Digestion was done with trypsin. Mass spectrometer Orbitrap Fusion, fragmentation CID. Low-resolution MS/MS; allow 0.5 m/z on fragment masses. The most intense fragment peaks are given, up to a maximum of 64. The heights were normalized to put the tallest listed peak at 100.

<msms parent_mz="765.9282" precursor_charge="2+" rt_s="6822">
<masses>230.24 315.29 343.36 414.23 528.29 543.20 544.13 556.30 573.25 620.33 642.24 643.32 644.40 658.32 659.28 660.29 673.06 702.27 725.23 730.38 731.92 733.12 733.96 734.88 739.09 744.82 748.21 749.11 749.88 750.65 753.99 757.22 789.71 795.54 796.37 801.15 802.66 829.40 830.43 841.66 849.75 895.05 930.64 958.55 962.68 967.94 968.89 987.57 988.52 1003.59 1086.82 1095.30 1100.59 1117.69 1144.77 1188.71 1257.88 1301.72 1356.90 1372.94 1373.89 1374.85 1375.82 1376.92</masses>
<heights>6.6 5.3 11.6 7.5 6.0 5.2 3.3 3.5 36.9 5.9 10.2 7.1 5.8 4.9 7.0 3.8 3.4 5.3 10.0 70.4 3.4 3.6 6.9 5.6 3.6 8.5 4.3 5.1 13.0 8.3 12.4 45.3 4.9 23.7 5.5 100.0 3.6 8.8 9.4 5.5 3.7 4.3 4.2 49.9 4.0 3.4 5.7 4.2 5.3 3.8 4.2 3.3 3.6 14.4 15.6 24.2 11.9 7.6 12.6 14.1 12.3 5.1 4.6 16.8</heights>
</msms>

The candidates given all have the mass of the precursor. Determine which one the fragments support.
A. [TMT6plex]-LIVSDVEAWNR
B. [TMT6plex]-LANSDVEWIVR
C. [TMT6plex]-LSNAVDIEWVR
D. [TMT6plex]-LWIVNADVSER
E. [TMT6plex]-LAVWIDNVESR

The answer is B. The matched b and y ions number 5 for A, 15 for B, 8 for C, 4 for D and 5 for E.

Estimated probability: 99%
Annotation: 573.25 = y4, 801.15 = y6 +VE, 1003.59 = y8 +SD, 1117.69 = y9 +N, 1188.71 = y10 +A, 343.36 = b1 +[TMT6plex]-L, 414.23 = b2 +A, 528.29 = b3 +N, 730.38 = b5 +SD, 829.40 = b6 +V, 958.55 = b7 +E, 1144.77 = b8 +W, 1257.88 = b9 +I, 1356.90 = b10 +V, 556.30 = y4-NH3, 1100.59 = y9-NH3, 315.29 = a1, 930.64 = a7, 757.22 = precursor-H2O^2+